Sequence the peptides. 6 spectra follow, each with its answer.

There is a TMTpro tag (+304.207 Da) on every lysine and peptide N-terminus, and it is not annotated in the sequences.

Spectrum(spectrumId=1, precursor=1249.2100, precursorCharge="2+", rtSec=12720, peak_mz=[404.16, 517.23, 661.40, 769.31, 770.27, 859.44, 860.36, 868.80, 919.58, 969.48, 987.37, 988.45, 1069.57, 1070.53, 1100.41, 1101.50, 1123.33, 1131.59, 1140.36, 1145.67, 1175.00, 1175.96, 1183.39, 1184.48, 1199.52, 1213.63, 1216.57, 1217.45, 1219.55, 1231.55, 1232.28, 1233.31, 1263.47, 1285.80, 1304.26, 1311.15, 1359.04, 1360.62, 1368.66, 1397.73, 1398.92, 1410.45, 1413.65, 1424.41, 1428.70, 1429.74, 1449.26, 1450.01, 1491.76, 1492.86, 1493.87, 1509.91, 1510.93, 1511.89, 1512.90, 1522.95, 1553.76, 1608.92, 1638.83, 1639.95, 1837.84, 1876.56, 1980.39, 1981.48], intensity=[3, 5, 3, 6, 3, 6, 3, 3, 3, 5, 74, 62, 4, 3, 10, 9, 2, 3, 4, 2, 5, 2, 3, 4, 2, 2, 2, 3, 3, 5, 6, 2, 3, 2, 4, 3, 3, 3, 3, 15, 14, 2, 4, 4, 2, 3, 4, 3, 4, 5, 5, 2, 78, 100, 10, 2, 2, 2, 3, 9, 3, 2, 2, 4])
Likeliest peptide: VIGSPTPLNTLLPGDLLSGESI (0.90)
Chemical formula: C106[13C]7H190N24[15N]2O36
Precursor mass error: +1.7 ppm
Bond coverage: 8 of 21
Peak labels: b1 404.16 | b2 517.23 | b4 661.40 | b6 859.44 | b6 13C 860.36 | y10-H2O 969.48 | y10 987.37 | b8 1069.57 | b8 13C 1070.53 | y11 1100.41 | y12 1213.63 | b11 1397.73 | b11 13C 1398.92 | y14 1428.70 | b12-H2O 1492.86 | b12-NH3 1493.87 | b12 1510.93 | y16 1638.83

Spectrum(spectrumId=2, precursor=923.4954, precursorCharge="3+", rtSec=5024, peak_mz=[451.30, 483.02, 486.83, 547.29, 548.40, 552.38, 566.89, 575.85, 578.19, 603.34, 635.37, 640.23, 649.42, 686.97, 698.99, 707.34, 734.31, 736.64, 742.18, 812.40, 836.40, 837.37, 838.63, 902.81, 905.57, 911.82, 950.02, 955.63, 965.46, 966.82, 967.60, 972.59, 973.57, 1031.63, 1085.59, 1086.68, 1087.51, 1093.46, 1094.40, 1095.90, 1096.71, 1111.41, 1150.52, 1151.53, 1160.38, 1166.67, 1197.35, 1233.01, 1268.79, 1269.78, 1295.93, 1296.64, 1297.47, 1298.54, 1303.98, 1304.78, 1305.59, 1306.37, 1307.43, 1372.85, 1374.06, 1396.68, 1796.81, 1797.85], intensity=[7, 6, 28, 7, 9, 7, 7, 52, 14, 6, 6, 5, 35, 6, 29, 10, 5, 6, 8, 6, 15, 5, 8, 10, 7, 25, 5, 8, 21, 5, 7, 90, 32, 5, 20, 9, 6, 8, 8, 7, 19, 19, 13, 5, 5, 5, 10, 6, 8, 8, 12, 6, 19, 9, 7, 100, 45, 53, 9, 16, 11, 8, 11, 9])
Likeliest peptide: ASDEEEQGFVSSLLPGNRPK (0.99)
Chemical formula: C108[13C]14H196N28[15N]4O40
Precursor mass error: +0.2 ppm
Bond coverage: 13 of 19
Peak labels: y1 451.30 | y6²⁺ 486.83 | b7²⁺ 547.29 | y2 548.40 | b8²⁺ 575.85 | b3 578.19 | b9²⁺ 649.42 | y10²⁺ 686.97 | b10²⁺ 698.99 | b4 707.34 | y11²⁺ 736.64 | b5 836.40 | b5 13C 837.37 | y13²⁺ 838.63 | y14²⁺ 902.81 | y6-NH3 955.63 | b6 965.46 | y6 972.59 | y6 13C 973.57 | y16²⁺ 1031.63 | y7 1085.59 | y7 13C 1086.68 | b7 1093.46 | b18²⁺ 1111.41 | b8 1150.52 | b8 13C 1151.53 | y19²⁺ 1197.35 | y9-NH3 1268.79 | y9-NH3 13C 1269.78 | b9 1297.47 | b9 13C 1298.54 | y10 1372.85 | b10 1396.68 | b14 1796.81 | b14 13C 1797.85

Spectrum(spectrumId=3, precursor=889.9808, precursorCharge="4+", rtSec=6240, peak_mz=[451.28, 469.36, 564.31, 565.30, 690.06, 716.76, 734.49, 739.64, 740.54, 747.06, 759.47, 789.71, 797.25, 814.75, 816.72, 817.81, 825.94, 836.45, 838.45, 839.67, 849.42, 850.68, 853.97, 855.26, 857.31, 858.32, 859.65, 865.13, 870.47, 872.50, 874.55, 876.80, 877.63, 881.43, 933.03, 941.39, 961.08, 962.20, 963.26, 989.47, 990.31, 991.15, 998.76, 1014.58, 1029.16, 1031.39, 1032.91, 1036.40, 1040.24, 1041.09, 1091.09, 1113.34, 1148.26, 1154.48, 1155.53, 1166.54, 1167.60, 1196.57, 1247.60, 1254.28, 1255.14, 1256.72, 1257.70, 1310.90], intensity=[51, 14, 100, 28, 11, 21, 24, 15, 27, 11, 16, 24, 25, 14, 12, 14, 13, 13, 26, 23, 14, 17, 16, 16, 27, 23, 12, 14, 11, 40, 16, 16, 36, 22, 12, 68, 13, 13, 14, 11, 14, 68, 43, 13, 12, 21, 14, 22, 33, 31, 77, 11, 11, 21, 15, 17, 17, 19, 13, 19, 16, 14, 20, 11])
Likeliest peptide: AVYTVVNDPDQQFVVVTDPTTNDGILK (0.90)
Chemical formula: C147[13C]14H256N34[15N]4O51
Precursor mass error: -0.5 ppm
Bond coverage: 9 of 26
Peak labels: y1 451.28 | y2 564.31 | y2 13C 565.30 | y4 734.49 | b5 838.45 | y5 849.42 | b14²⁺ 941.39 | b16²⁺ 1040.24 | b8 1166.54 | b19²⁺ or y19²⁺ 1196.57 | y21²⁺ 1310.90

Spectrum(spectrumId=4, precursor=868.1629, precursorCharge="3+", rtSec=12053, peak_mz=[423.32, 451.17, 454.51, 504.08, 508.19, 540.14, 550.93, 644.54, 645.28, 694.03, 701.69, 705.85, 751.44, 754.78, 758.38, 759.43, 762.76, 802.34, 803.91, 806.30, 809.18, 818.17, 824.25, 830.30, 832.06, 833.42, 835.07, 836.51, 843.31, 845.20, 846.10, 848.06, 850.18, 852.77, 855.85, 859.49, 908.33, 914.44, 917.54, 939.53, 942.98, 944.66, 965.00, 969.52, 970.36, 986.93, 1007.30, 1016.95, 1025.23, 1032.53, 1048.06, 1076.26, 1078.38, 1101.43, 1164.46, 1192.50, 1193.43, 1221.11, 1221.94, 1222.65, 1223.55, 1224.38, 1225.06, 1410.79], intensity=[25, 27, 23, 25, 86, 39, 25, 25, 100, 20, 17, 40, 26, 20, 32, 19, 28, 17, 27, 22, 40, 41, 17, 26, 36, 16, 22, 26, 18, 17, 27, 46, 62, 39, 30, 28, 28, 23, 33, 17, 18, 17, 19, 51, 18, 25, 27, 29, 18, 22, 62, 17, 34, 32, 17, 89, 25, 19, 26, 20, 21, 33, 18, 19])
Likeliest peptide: ELFDVVANPLVDDLIHGK (0.99)
Chemical formula: C107[13C]14H194N24[15N]4O34
Precursor mass error: +0.2 ppm
Bond coverage: 10 of 17
Peak labels: y1 451.17 | y2 508.19 | y3 645.28 | b10²⁺ 701.69 | y10²⁺ 705.85 | b11²⁺ 751.44 | y4 758.38 | y4 13C 759.43 | y11²⁺ 762.76 | b4 or b12²⁺ 809.18 | y13²⁺ 848.06 | b5 908.33 | b6 1007.30 | b16²⁺ 1048.06 | b7 1078.38 | y7 1101.43 | a8 1164.46 | b8 1192.50 | b8 13C 1193.43 | y10 1410.79

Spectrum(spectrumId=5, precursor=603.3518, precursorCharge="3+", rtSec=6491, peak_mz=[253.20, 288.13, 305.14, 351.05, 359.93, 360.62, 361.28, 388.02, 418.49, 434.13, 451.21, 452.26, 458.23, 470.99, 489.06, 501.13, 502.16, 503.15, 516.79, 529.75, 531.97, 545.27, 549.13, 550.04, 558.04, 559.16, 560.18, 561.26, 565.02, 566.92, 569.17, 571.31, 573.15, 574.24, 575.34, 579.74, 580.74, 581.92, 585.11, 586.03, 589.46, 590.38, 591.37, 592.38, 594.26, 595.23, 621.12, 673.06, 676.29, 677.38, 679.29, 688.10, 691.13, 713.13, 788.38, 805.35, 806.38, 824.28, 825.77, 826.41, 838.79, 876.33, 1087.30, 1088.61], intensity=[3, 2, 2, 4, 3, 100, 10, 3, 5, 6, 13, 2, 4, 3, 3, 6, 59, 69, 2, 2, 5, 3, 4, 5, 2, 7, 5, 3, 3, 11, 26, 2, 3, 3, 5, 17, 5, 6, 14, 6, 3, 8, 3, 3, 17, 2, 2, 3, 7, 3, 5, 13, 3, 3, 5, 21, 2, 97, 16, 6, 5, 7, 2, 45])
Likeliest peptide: ELEEAPDIRK (0.99)
Chemical formula: C67[13C]14H136N16[15N]4O25
Precursor mass error: -0.0 ppm
Bond coverage: 6 of 9
Peak labels: y3²⁺ 360.62 | b1 434.13 | y1 451.21 | y1 13C 452.26 | y6²⁺ 502.16 | y7²⁺ 566.92 | y2-NH3 590.38 | y2-NH3 13C 591.37 | b3 676.29 | b3 13C 677.38 | y9²⁺ 688.10 | b4 805.35 | b4 13C 806.38 | b5 876.33 | b7 1088.61

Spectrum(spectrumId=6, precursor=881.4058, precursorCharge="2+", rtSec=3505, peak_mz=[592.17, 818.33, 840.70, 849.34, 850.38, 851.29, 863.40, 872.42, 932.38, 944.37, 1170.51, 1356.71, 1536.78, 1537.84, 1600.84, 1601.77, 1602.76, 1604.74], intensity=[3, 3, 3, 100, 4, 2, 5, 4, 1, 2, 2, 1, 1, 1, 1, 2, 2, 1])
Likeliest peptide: M[+15.9949]QSYNPEGESSGR (0.90)
Chemical formula: C65[13C]7H113N19[15N]2O28S
Precursor mass error: +0.6 ppm
Bond coverage: 3 of 12
Peak labels: y6 592.17 | y8 818.33 | parent-H2O²⁺ 872.42 | y9 932.38 | b5 944.37 | b7 1170.51

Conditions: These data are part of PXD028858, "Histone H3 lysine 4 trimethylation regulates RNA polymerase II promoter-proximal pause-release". The sample under study is from Mus musculus. Experimental condition: strain: E14 embryonic stem cells, DPY30-mAID; material: cells; extract: immunoprecipitate; mixed conditions: vehicle (DMSO) 0 h and auxin 8 h; anti-RNA polymerase II and IgG control pull-downs. Protein cleavage by trypsin. Fragmentation was carried out by CID, with Orbitrap Fusion Lumos as the instrument. The fragment scans are low resolution (about ±0.5 m/z).